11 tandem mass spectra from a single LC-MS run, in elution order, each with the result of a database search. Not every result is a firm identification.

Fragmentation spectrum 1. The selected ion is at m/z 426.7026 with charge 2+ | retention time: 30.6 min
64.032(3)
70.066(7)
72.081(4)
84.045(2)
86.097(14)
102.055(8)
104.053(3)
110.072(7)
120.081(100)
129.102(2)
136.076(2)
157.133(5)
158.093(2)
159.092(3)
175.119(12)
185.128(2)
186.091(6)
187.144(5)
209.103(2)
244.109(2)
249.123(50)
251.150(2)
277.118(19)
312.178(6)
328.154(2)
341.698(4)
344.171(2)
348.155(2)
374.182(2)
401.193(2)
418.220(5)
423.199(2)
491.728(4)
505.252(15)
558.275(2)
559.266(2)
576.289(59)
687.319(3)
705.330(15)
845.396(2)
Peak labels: y1 = 175.119; y3 = 418.220; y4 = 505.252; y5 = 576.289; y6 = 705.330; b2 = 277.118; b3 = 348.155; y1-NH3 = 158.093; y2-NH3 = 344.171; y3-NH3 = 401.193; y5-H2O = 558.275; y5-NH3 = 559.266; y6-H2O = 687.319; a2 = 249.123; internal GW = 244.109; imm E-H2O = 84.045; imm E = 102.055; imm F = 120.081; imm W = 159.092
Best hit: FEASGWR [0.99]
Molecular formula: C39H53N11O11
Bond coverage: 5 of 6
From protein: Transketolase (Pden_1275, A1B1I6)
Species: Paracoccus denitrificans

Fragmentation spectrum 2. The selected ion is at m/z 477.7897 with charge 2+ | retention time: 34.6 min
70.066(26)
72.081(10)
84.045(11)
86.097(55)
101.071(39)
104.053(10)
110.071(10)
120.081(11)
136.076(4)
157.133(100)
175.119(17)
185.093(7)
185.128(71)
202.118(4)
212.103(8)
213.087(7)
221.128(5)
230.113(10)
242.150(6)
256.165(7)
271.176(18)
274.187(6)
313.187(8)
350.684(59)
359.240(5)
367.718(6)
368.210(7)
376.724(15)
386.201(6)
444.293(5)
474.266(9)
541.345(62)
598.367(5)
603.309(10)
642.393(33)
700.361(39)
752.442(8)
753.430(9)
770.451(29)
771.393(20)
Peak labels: y1 = 175.119; y2 = 274.187; y4 = 444.293; y5 = 541.345; y5(2+) = 271.176; y6 = 642.393; y7 = 770.451; b2 = 185.128; b3 = 313.187; y7-H2O = 752.442; y7-NH3 = 753.430; y7-H2O(2+) = 376.724; a2 = 157.133; internal QT-CO = 202.118; internal QT-H2O = 212.103; internal QT = 230.113; internal LQ = 242.150; imm P = 70.066; imm V = 72.081; imm Q-NH3 = 84.045; imm L/I = 86.097; imm Q = 101.071
Best hit: ALQTPGIVR [0.99]
Molecular formula: C42H75N13O12
Bond coverage: 6 of 8
From protein: DNA-3-methyladenine glycosylase I (Pden_2024, A1B3M2)
Species: Paracoccus denitrificans
Another precursor seems to contribute: ALAPEDLAR, 2+, precursor 478.26. Ions: b3 = 256.165; y3 = 359.240; y4 = 474.266; y5 = 603.309; y6 = 700.361

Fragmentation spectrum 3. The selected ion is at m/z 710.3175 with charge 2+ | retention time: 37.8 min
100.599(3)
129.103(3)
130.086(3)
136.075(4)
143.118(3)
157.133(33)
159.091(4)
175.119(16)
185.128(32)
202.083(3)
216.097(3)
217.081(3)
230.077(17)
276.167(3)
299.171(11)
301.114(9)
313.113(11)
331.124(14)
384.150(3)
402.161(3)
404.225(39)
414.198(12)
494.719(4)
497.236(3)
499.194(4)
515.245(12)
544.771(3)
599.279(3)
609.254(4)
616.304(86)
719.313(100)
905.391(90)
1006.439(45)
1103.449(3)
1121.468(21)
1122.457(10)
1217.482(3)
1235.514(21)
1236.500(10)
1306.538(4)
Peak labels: y1 = 175.119; y2 = 276.167; y4 = 404.225; y6 = 616.304; y7 = 719.313; y8 = 905.391; y9 = 1006.439; y10 = 1121.468; y11 = 1235.514; y12 = 1306.538; b2 = 185.128; b3 = 299.171; b4 = 414.198; b5 = 515.245; y6-NH3 = 599.279; y9-H2O(2+) = 494.719; y10-H2O = 1103.449; y11-H2O(2+) = 609.254; b5-H2O = 497.236; a2 = 157.133; internal ND-CO = 202.083; internal DT = 217.081; internal ND = 230.077; internal AND = 301.114; internal NDT-H2O = 313.113; internal NDT = 331.124; internal ANDT = 402.161; imm W = 159.091
Best hit: LANDTWCPDGATR [0.90]
From protein: AIPR protein (Pden_2090, A1B3T8)
Species: Paracoccus denitrificans

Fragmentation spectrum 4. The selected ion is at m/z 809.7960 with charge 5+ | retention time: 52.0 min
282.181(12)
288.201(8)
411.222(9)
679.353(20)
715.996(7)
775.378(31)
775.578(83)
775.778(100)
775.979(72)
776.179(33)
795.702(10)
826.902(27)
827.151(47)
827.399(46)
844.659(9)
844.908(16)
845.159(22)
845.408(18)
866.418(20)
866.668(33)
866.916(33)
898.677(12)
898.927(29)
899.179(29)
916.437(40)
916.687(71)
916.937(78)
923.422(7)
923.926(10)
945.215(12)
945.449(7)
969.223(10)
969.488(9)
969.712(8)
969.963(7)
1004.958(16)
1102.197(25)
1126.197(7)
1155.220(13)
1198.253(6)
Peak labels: y2 = 288.201; y11(2+) = 679.353; y15(2+) = 923.422; y16(2+) = 1004.958; y17(3+) = 715.996; y20(3+) = 795.702; y29(3+) = 1102.197; y35(5+) = 775.378; y35(5+) isotope = 775.578; y35(5+) 2nd isotope = 775.778; y35(5+) 3rd isotope = 775.979; y15(2+) isotope = 923.926
Best hit: TAPIAESAPVSRPQPSAPAAHYDEEDMPRPAYQPELR [0.60]

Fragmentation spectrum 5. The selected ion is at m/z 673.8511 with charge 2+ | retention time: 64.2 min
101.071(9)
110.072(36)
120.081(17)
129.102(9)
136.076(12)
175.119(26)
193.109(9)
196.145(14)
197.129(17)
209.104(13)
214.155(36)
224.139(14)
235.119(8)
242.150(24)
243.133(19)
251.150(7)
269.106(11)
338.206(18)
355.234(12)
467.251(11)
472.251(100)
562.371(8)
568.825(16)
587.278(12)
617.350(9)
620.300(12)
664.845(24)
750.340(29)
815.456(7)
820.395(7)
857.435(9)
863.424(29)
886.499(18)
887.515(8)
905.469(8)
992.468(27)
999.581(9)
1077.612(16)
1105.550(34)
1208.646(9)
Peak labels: y1 = 175.119; y4 = 472.251; y5 = 587.278; y6 = 750.340; y7 = 863.424; y8 = 992.468; y9 = 1105.550; b2 = 242.150; b3 = 355.234; b2-H2O = 224.139; b3-NH3 = 338.206; b4-NH3 = 467.251; b7-H2O = 857.435; a1 = 101.071; a2 = 214.155; p-H2O(2+) = 664.845; internal LE = 243.133; imm Y = 136.076
Best hit: QLLELYDPAER [0.99]
Molecular formula: C60H95N15O20
Bond coverage: 7 of 10
From protein: Transcriptional regulator, MerR family (Pden_2867, A1B607)
Species: Paracoccus denitrificans

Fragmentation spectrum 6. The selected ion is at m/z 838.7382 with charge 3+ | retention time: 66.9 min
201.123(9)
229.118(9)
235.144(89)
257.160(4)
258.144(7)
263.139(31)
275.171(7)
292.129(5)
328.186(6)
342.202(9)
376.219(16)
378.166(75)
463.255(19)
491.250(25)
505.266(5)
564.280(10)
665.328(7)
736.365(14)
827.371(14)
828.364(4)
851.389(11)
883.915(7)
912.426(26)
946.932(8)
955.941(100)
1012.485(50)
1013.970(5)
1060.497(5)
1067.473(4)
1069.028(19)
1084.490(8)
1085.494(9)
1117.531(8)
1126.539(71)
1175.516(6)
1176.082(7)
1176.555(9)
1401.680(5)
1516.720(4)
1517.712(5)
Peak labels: y2 = 275.171; y3 = 376.219; y5 = 564.280; y6 = 665.328; y7 = 736.365; y8 = 851.389; y10 = 1067.473; y15(2+) = 827.371; y16(2+) = 883.915; y17(2+) = 912.426; y18(2+) = 955.941; y19(2+) = 1012.485; y20(2+) = 1069.028; y21(2+) = 1126.539; y22(2+) = 1176.082; b2 = 263.139; b3 = 378.166; b4 = 491.250; y2-H2O = 257.160; y2-NH3 = 258.144; y18-H2O(2+) = 946.932; y21-H2O(2+) = 1117.531; a2 = 235.144; a4 = 463.255; internal IS = 201.123; internal DL = 229.118; internal VDL = 328.186; internal DLI = 342.202
Best hit: YVDLISGISVRDETDDATGMTQK [0.99]
Molecular formula: C105H172N28O41S
Bond coverage: 15 of 22
From protein: DNA-directed RNA polymerase subunit beta' (rpoC, A1B017)
Species: Paracoccus denitrificans

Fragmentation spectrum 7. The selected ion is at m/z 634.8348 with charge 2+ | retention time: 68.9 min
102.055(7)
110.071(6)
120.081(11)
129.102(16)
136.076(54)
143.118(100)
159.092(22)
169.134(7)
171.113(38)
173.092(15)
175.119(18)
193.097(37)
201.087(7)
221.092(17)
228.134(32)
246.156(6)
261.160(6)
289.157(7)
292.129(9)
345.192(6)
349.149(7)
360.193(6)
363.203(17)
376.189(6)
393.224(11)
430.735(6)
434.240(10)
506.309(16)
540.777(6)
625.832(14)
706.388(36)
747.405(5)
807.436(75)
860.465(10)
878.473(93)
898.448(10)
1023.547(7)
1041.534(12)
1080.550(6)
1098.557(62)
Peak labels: y1 = 175.119; y2 = 246.156; y3 = 393.224; y4 = 506.309; y6 = 706.388; y7 = 807.436; y8 = 878.473; y9 = 1041.534; y10 = 1098.557; b2 = 171.113; b3 = 228.134; y8-H2O = 860.465; y8-H2O(2+) = 430.735; y10-H2O = 1080.550; y10-H2O(2+) = 540.777; a2 = 143.118; p-H2O(2+) = 625.832; internal AT = 173.092; internal GY-CO = 193.097; internal AE = 201.087; internal GY = 221.092; internal LF = 261.160; internal GYA = 292.129; imm E = 102.055; imm F = 120.081; imm Y = 136.076
Best hit: GIGYATAELFAR [0.99]
Molecular formula: C58H89N15O17
Bond coverage: 9 of 11
From protein: Short-chain dehydrogenase/reductase SDR (Pden_0196, A1AYG8)
Species: Paracoccus denitrificans

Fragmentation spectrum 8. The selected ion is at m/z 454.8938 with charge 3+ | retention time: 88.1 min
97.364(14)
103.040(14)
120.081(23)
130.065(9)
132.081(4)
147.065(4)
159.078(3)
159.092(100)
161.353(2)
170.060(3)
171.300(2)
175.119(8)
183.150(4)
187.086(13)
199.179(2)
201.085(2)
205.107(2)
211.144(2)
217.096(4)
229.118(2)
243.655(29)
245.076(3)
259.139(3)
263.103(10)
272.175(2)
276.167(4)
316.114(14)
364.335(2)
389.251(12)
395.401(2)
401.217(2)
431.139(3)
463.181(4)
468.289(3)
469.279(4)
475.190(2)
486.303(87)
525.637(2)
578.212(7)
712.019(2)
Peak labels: y1 = 175.119; y2 = 276.167; y3 = 389.251; y4 = 486.303; y4(2+) = 243.655; b2 = 263.103; b4 = 463.181; b5 = 578.212; y2-NH3 = 259.139; y4-H2O = 468.289; y4-NH3 = 469.279; internal PL-CO = 183.150; internal AE = 201.085; internal PL = 211.144; internal DL = 229.118; internal ED = 245.076; internal DAE = 316.114; internal DAED = 431.139; imm F = 120.081; imm W = 159.092
Best hit: FDAEDLWPLTR [0.99]
Molecular formula: C63H91N15O19
Bond coverage: 7 of 10
From protein: Glutamate--tRNA ligase 1 (gltX1, A1B0F1)
Species: Paracoccus denitrificans

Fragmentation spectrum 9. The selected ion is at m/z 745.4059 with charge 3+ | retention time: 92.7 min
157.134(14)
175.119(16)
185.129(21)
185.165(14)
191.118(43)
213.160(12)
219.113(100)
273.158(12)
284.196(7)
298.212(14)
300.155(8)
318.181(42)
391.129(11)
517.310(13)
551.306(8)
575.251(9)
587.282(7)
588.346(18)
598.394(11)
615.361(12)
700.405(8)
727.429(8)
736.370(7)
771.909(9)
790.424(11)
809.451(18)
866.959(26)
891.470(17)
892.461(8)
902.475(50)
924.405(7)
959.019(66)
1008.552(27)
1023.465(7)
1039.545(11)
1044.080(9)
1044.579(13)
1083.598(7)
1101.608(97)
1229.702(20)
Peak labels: y1 = 175.119; y5 = 517.310; y6 = 588.346; y8 = 790.424; y9 = 891.470; y11 = 1101.608; y11(2+) = 551.306; y12 = 1229.702; y12(2+) = 615.361; y14(2+) = 700.405; y16(2+) = 809.451; y17(2+) = 866.959; y18(2+) = 902.475; y19(2+) = 959.019; y20(2+) = 1008.552; y21(2+) = 1044.080; b2 = 219.113; b3 = 318.181; y11-H2O = 1083.598; a2 = 191.118; internal LA-CO = 157.134; internal LA = 185.129; internal VL-CO = 185.165; internal VL = 213.160; internal AVL = 284.196; internal LAD = 300.155; internal DSMG = 391.129; y21(2+) isotope = 1044.579
Best hit: FAVLADSMGIKPLTCVATAAVR [0.90]
From protein: Ppx/GppA phosphatase (Pden_1303, A1B1L4)
Species: Paracoccus denitrificans

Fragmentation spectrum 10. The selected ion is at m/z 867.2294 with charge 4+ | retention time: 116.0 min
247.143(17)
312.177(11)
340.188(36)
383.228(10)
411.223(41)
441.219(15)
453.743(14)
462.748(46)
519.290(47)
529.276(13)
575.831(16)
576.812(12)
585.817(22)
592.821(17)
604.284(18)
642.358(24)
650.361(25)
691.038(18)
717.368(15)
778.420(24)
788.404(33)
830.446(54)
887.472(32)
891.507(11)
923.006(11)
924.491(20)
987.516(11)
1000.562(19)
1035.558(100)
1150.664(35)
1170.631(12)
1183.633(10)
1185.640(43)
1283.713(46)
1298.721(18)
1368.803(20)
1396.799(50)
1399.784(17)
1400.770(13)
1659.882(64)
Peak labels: y2 = 312.177; y3 = 441.219; y4 = 604.284; y5 = 717.368; y6 = 788.404; y7 = 887.472; y8 = 1000.562; y10 = 1185.640; y11 = 1298.721; y12 = 1399.784; y14 = 1659.882; y14(2+) = 830.446; y18(2+) = 1035.558; b2 = 247.143; b10(2+) = 529.276; b11 = 1170.631; b11(2+) = 585.817; b12 = 1283.713; b12(2+) = 642.358; b13 = 1396.799; b11-H2O(2+) = 576.812; a13 = 1368.803; internal IPE = 340.188; internal PELA = 411.223
Best hit: VFPGNRPSTTLLIPELAPYTLGQIVALYEHR [0.99]
Molecular formula: C161H253N41O44
Bond coverage: 16 of 30
From protein: Glucose-6-phosphate isomerase (pgi, A1B3E8)
Species: Paracoccus denitrificans

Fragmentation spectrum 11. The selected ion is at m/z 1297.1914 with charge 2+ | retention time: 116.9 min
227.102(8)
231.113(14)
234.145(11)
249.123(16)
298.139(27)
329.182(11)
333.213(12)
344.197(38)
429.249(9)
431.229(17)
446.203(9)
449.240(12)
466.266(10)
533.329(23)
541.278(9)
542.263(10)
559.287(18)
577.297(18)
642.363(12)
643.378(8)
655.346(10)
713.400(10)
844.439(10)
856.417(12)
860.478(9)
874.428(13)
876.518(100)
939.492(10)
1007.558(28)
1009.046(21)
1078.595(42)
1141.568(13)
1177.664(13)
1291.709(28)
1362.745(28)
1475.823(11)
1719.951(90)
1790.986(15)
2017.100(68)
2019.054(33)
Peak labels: y2 = 234.145; y3 = 333.213; y5 = 533.329; y8 = 876.518; y9 = 1007.558; y10 = 1078.595; y11 = 1177.664; y12 = 1291.709; y13 = 1362.745; y14 = 1475.823; y16 = 1719.951; y16(2+) = 860.478; y17 = 1790.986; y19(2+) = 1009.046; b2 = 249.123; b4 = 449.240; b5 = 577.297; b8 = 874.428; b2-H2O = 231.113; b3-H2O = 344.197; b4-H2O = 431.229; b5-H2O = 559.287; b8-H2O = 856.417; internal PE = 227.102; internal PEA = 298.139; internal LSQ = 329.182; internal APFL = 429.249; internal PEAPF = 542.263; internal PFLANV = 642.363; internal PFVSIV = 643.378; internal PEAPFL = 655.346
Best hit: FTLSQPEAPFLANVAMPFVSIVSK [0.99]
Molecular formula: C122H189N27O33S
Bond coverage: 15 of 23
From protein: Extracellular solute-binding protein, family 5 (Pden_1671, A1B2M4)
Species: Paracoccus denitrificans

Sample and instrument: This one is from Paracoccus denitrificans SD1. Recorded for this sample: material: cells. The digest was prepared with trypsin. Recorded with HCD fragmentation (instrument: Orbitrap Exploris 480).